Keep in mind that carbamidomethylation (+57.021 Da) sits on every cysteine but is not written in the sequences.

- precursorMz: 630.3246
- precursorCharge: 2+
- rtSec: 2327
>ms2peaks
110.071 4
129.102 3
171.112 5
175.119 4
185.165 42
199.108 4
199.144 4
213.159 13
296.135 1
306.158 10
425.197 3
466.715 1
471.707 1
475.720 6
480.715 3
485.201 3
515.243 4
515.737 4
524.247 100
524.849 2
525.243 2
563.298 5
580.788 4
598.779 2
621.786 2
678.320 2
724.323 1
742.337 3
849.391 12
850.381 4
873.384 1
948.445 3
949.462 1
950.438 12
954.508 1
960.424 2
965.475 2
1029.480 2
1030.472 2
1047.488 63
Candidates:
* VIPTGNDKEMR [very high]
PTMs: none
Formula: C52H90N16O18S
Theoretical neutral mass: 1258.6340 Da
Precursor error: +0.5 ppm
Measured neutral mass: 1258.635 Da
Stretches of unproven order: G5-N6, K8-E9
Peak assignments: 171.112 is PT-CO internal, 175.119 is y1, 185.165 is a2, 199.108 is PT internal, 213.159 is b2, 306.158 is y2, 425.197 is y7 2+, 466.715 is y8-H2O 2+, 475.720 is y8 2+, 485.201 is PTGND internal, 515.243 is y9-H2O 2+, 515.737 is y9-NH3 2+, 524.247 is y9 2+, 563.298 is y4, 580.788 is y10 2+, 678.320 is y5, 849.391 is y7, 950.438 is y8, 1029.480 is y9-H2O, 1030.472 is y9-NH3, 1047.488 is y9

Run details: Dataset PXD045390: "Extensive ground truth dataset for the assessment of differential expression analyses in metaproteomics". Cleaved with trypsin. The spectra come from Orbitrap Exploris 480, and fragmentation was by HCD.